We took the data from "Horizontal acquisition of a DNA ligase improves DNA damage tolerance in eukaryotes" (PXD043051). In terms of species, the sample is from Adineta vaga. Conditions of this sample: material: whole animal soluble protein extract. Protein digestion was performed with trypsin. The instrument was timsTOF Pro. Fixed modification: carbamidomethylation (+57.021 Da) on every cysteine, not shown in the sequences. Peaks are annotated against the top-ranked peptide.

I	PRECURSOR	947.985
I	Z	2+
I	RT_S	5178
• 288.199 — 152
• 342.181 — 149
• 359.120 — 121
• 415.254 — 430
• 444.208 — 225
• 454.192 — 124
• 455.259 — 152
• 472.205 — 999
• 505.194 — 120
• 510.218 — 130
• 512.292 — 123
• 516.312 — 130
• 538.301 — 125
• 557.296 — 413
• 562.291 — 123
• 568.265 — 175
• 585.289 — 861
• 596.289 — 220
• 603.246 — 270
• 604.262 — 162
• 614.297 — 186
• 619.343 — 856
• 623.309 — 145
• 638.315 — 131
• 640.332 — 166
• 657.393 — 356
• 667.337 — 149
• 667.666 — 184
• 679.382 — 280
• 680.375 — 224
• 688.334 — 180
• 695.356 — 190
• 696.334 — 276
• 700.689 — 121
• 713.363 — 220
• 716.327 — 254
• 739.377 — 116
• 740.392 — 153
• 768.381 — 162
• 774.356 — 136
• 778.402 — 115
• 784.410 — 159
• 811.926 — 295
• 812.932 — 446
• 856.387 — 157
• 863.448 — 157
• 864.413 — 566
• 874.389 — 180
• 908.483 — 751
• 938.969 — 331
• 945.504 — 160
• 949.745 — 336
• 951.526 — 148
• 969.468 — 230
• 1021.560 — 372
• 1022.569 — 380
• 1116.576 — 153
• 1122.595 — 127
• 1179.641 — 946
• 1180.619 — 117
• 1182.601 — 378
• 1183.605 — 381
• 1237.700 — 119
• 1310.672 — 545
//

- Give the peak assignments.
  288.20: y2
359.12: int DDQ
444.21: a4
454.19: b4-H2O
472.21: b4
516.31: y4
557.30: a5
568.27: b5-NH3
585.29: b5
679.38: y5
688.33: a6
716.33: b6
856.39: b8-H2O
874.39: b8
908.48: y7
938.97: p-H2O 2+
969.47: b9-H2O
1021.56: y8
1022.57: y8 M+1
1122.60: y9
1179.64: y10
1310.67: y11

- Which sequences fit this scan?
  1. LDDQIMGTITQYDILR: 0.95

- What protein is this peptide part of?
  5'-nucleotidase (EDS130_LOCUS39608, A0A815PQF0, Adineta ricciae), residues 434 to 449; it is shared, with other genes numbering 9.

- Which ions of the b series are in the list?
  b4, b5, b6 and b8.

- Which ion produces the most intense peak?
  m/z 472.205 represents b4, namely the first 4 residues (LDDQ), charge 1+.